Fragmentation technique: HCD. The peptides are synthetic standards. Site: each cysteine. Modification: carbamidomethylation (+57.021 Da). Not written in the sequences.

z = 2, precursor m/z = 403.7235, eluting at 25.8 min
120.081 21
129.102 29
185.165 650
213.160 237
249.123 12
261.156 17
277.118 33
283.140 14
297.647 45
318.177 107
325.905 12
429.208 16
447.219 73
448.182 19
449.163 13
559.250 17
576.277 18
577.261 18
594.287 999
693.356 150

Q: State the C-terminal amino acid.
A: K, lysine.

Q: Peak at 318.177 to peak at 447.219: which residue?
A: The spacing comes out at 129.042. That corresponds to glutamate (E), residue mass 129.043.

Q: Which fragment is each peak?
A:
120.081,imm(F)
129.102,y1-H2O
185.165,a2
213.160,b2
249.123,FE-CO internal
261.156,y2
277.118,FE internal
297.647,y5 2+
318.177,y3
429.208,y4-H2O
447.219,y4
448.182,FEGN internal
576.277,y5-H2O
577.261,y5-NH3
594.287,y5
693.356,y6

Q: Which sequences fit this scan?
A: LVFEGNK
Confidence in the match: 99%

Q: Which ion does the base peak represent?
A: It is y5 at m/z 594.287: the last 5 residues (FEGNK), charge 1+.

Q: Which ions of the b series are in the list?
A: b2.

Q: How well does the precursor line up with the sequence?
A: Since the calculated m/z is 403.7240, the error works out to -1.2 ppm.

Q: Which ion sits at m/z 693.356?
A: At m/z 693.356: y6, corresponding to the last 6 residues (VFEGNK), charge 1+.